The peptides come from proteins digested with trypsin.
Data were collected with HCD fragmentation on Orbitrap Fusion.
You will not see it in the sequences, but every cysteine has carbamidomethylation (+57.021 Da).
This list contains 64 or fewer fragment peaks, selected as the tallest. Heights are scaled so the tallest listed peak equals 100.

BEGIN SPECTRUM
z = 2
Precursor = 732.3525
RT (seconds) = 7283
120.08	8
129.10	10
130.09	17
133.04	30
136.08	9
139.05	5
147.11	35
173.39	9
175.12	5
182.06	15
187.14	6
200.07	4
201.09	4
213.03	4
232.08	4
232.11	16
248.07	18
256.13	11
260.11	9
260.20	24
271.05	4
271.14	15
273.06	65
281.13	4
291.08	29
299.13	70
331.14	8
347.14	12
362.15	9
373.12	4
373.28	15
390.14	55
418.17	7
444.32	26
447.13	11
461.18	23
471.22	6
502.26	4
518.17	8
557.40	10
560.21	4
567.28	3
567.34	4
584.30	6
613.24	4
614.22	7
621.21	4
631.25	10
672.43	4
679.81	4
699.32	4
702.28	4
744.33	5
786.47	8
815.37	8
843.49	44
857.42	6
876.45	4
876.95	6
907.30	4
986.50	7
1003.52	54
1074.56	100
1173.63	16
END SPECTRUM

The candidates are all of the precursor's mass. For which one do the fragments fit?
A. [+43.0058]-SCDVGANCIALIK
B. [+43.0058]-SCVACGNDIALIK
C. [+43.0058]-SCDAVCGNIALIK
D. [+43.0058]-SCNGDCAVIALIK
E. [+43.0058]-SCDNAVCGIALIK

Best fit: B

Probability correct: 90%
What each peak is: {"147.11": "y1", "260.20": "y2", "373.28": "y3", "444.32": "y4", "557.40": "y5", "672.43": "y6", "786.47": "y7", "843.49": "y8", "1003.52": "y9", "502.26": "y9^2", "1074.56": "y10", "1173.63": "y11", "291.08": "b2", "390.14": "b3", "461.18": "b4", "621.21": "b5", "907.30": "b8", "129.10": "y1-H2O", "130.09": "y1-NH3", "986.50": "y9-NH3", "273.06": "b2-H2O", "362.15": "a3", "232.08": "int. AC", "232.11": "int. CV-CO", "260.11": "int. CV", "331.14": "int. CVA", "447.13": "int. CGND", "133.04": "Imm-C(cam)"}